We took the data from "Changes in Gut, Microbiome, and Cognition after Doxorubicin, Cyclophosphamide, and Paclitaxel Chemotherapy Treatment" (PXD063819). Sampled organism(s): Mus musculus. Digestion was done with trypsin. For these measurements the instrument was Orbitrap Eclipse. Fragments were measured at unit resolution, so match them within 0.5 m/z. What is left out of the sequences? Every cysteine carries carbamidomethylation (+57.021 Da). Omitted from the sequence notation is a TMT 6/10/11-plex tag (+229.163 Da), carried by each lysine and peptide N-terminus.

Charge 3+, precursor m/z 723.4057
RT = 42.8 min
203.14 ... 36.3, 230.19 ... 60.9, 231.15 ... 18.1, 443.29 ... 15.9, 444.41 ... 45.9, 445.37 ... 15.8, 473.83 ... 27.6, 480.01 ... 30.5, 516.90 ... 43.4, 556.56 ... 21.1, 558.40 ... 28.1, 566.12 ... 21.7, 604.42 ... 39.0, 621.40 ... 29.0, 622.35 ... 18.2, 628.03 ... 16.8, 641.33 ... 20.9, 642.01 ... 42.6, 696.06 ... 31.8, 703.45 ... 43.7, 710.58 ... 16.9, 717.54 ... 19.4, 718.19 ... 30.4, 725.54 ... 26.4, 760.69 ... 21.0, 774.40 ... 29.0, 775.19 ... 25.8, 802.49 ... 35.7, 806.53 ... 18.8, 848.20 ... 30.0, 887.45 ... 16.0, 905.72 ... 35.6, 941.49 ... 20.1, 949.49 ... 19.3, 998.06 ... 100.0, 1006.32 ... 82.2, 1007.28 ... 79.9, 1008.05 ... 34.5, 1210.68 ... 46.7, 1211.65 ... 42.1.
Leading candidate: EGSTVVRPLLHEFLADR - 0.99
Modifications: only the fixed ones; Theoretical neutral mass: 2167.1952 Da; Mass error: +0.0 ppm; Explained intensity: 39%; Cleavages seen: 8 of 16; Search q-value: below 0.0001; From protein: Sucrase-isomaltase, intestinal (Mgam, A0A571BF69); Protein positions: 1603-1619; Taxon: Mus musculus; Order taken from the database: G2-V5, P8-L10, L14-R17
Interpreted peaks: y10 1210.68, y7 2+ 444.41, b5 703.45, b12 3+ 516.90, y10 isotope 1211.65, b4 or y16 3+ 604.42, b6 802.49, y16 2+ 905.72, b7 2+ 480.01, b13 2+ 848.20, y5 621.40, b11 3+ 473.83, b10 2+ 641.33, b7-NH3 941.49, p-H2O 3+ 717.54, y7 887.45